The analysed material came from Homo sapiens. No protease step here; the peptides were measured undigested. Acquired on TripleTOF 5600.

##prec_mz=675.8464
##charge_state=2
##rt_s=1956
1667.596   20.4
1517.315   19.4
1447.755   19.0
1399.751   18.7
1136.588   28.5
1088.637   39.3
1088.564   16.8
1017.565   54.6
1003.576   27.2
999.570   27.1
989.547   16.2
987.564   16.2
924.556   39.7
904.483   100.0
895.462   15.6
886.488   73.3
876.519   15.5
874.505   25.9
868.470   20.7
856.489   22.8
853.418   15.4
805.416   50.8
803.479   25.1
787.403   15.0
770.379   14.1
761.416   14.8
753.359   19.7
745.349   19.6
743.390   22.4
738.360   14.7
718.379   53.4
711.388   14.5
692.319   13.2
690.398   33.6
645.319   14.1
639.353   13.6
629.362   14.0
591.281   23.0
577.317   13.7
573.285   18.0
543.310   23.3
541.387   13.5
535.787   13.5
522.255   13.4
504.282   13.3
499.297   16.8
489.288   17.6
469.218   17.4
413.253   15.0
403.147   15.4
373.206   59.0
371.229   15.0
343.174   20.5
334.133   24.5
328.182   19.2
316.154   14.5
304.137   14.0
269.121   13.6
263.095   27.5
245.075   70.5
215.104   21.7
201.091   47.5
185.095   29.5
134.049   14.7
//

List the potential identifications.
{"DVFDKLSVIAED": 0.99}

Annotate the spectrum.
* 134.05 = y1
* 201.09 = int AE
* 215.10 = b2
* 245.08 = y2-18
* 263.10 = y2
* 334.13 = y3
* 371.23 = int SVIA
* 504.28 = int FDKL
* 535.79 = b10-18(2+)
* 718.38 = b6
* 787.40 = b7-18
* 805.42 = b7
* 856.49 = y8-18
* 874.51 = y8
* 886.49 = b8-18
* 904.48 = b8
* 989.55 = y9
* 999.57 = b9-18
* 1017.57 = b9
* 1088.56 = b10
* 1136.59 = y10

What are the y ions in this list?
y1, y2, y3, y8, y9 and y10.

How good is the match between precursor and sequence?
The mass error is +5.0 ppm, as the calculated m/z is 675.8430.